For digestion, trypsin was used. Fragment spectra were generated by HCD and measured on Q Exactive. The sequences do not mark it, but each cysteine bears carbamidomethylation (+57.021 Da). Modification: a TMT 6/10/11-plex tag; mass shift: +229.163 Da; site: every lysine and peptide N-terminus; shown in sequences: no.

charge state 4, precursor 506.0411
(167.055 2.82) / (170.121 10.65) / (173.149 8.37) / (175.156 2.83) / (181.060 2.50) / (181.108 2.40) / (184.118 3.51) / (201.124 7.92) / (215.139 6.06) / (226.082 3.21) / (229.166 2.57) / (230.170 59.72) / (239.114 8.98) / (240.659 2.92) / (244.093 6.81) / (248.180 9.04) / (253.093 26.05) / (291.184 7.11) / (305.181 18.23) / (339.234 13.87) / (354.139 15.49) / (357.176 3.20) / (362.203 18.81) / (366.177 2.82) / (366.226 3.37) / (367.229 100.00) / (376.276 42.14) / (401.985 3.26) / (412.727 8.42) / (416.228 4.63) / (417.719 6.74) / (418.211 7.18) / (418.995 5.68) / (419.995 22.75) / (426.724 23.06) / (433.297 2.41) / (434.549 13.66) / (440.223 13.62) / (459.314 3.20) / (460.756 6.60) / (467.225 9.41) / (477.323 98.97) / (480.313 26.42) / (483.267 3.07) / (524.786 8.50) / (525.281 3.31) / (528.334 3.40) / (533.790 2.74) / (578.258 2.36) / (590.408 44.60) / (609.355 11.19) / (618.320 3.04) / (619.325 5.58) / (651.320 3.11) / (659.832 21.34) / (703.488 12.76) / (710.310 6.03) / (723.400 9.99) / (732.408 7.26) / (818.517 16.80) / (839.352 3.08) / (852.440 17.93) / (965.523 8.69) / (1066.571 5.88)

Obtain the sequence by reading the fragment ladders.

In neutral form, the 4+ precursor at m/z 506.0411 has a mass of 2020.135 Da.

y ladder (C-terminus first), start = water + proton (19.018):
y1 376.276: +357.258 = K(+229.16)
y2 477.323: +101.047 = T
y3 590.408: +113.085 = L/I
y4 703.488: +113.080 = L/I
y5 818.517: +115.029 = D
Gap between the last y ion and the whole peptide (MH+): 1202.63 = an unassigned stretch

Starting from a proton (1.007), the b series reads from the N-terminus:
b1 367.229: +366.222 = H with the terminal +229.16
b2 480.313: +113.084 = L/I
b3 609.355: +129.042 = E
b4 723.400: +114.045 = N
b5 852.440: +129.040 = E
b6 965.523: +113.083 = L/I
b7 1066.571: +101.048 = T

Between the cleavages of b 1066.571 and y 818.517, by the precursor mass: 137.06 = H

The peptide comes out as HLENELTHDIITK, calculated mass 2020.136 Da. The steps do not tell L from I, so the letters chosen there are not shown by the ladders.

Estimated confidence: 99%
Peak assignments:
m/z 376.276: y1
m/z 477.323: y2
m/z 590.408: y3
m/z 703.488: y4
m/z 818.517: y5
m/z 367.229: b1
m/z 184.118: b1^2+
m/z 480.313: b2
m/z 240.659: b2^2+
m/z 609.355: b3
m/z 305.181: b3^2+
m/z 723.400: b4
m/z 362.203: b4^2+
m/z 852.440: b5
m/z 426.724: b5^2+
m/z 965.523: b6
m/z 483.267: b6^2+
m/z 1066.571: b7
m/z 533.790: b7^2+
m/z 659.832: b9^2+
m/z 440.223: b9^3+
m/z 459.314: y2-H2O
m/z 417.719: b5-H2O^2+
m/z 418.211: b5-NH3^2+
m/z 524.786: b7-H2O^2+
m/z 525.281: b7-NH3^2+
m/z 651.320: b9-NH3^2+
m/z 339.234: a1
m/z 215.139: int. LT
m/z 226.082: int. EN-H2O
m/z 239.114: int. TH
m/z 244.093: int. EN
m/z 253.093: int. HD
m/z 354.139: int. THD
m/z 357.176: int. LEN
m/z 366.177: int. HDI
m/z 467.225: int. LTHD
m/z 230.170: tag ion